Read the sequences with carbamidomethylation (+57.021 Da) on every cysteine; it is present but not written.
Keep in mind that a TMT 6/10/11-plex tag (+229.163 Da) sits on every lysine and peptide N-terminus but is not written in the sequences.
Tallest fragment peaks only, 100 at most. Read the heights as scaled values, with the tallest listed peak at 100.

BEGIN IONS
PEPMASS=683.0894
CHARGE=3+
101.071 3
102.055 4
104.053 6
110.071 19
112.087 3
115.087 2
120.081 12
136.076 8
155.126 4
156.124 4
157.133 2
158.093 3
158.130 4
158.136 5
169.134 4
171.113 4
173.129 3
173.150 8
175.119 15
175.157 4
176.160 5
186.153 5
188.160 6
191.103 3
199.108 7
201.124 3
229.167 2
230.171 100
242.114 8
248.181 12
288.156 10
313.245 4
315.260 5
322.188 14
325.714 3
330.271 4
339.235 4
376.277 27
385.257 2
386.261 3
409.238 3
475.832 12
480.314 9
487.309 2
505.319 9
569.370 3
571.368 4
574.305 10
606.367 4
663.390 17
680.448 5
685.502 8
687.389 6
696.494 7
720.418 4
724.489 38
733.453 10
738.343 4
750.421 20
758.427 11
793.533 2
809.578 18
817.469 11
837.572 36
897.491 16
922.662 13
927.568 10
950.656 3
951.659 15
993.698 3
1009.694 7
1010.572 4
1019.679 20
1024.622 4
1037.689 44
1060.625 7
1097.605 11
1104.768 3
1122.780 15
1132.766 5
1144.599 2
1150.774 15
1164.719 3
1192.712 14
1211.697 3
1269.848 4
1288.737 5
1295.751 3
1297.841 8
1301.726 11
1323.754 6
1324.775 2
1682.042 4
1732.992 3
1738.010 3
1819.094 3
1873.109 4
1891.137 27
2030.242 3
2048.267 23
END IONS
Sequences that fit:
* HKIISIFSGTEK (very high, 99%)
Theoretical neutral mass: 2046.2446 Da | Precursor mass error: +0.9 ppm | Bonds covered: 10 of 11 | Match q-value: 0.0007 | Protein: Serine/threonine-protein kinase PAK 2 (PAK2, Q13177) | Residues the ladder does not order: H1-K2
Annotation: 102.06 is imm. E | 110.07 is imm. H | 120.08 is imm. F | 230.17 is intact tag | 339.24 is a(1) | 376.28 is y(1) | 475.83 is b(4) 2+ | 487.31 is y(2)-H2O | 505.32 is y(2) | 606.37 is y(3) | 663.39 is y(4) | 696.49 is a(2) | 724.49 is b(2) | 750.42 is y(5) | 809.58 is a(3) | 837.57 is b(3) | 897.49 is y(6) | 922.66 is a(4) | 950.66 is b(4) | 1009.69 is a(5) | 1010.57 is y(7) | 1019.68 is b(5)-H2O | 1037.69 is b(5) | 1097.61 is y(8) | 1122.78 is a(6) | 1132.77 is b(6)-H2O | 1150.77 is b(6) | 1269.85 is a(7) | 1297.84 is b(7)

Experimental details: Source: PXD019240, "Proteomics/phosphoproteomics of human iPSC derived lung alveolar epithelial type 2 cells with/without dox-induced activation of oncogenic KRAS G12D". Sample species: Homo sapiens. Conditions of this sample: strain: iPSC line with NKX2-1 GFP and SFTPC tdTomato reporters; material: iPSC-derived alveolar epithelial type 2 cells; genotype: doxycycline-inducible KRAS G12D in AAVS1; extract: whole proteome; tmt mix: doxycycline vs vehicle. Enzymatic digestion was performed using trypsin. MS/MS acquired on Q Exactive HF-X. The software merged each recognised isotope cluster into one peak at charge 1.